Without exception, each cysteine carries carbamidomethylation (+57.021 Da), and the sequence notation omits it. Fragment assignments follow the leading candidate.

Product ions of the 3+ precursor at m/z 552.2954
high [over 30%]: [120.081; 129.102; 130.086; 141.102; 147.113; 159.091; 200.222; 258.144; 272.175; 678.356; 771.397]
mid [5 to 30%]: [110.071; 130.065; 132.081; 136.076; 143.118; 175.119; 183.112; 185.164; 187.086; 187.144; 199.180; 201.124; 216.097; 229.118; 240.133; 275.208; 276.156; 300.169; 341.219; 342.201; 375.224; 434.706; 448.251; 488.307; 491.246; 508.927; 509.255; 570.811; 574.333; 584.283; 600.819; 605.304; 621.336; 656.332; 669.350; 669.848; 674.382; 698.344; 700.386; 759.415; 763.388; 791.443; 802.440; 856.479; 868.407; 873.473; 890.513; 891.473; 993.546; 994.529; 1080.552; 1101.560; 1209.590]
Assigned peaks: y1 +K 147.113, y2 +E 276.156, y3 +V 375.224, y4 +L 488.307, y6 +PD 700.386, y7 +R 856.479, y8 +H 993.546, y9(2+) +F 570.811, y10(2+) +T 621.336, y11(2+) +N 678.356, y12(2+) +W 771.397, b2 +LW 300.169, b9(2+) 584.283, y1-18 129.102, y1-17 130.086, y2-18 258.144, y11-18(2+) 669.350, y11-17(2+) 669.848, a2 272.175, DL-28 internal 201.124, NT internal 216.097, DL internal 229.118, LVE internal 342.201, immonium H 110.071, immonium F 120.081, immonium W 159.091
Candidates: {"LWNTFHRPDLVEK": 0.99}
Modifications: none
Elemental formula: C77H115N21O20
Monoisotopic mass: 1653.8627 Da
Error: +1.0 ppm
Share of listed intensity explained: 53%
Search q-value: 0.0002
Organism: Tenebrio molitor
Precursor neutral mass: 1653.864 Da
Stretches of unproven order: P8-D9

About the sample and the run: Taxonomy: Tenebrio molitor. Digestion of the proteins employed trypsin. Data were collected with HCD fragmentation on Q Exactive HF.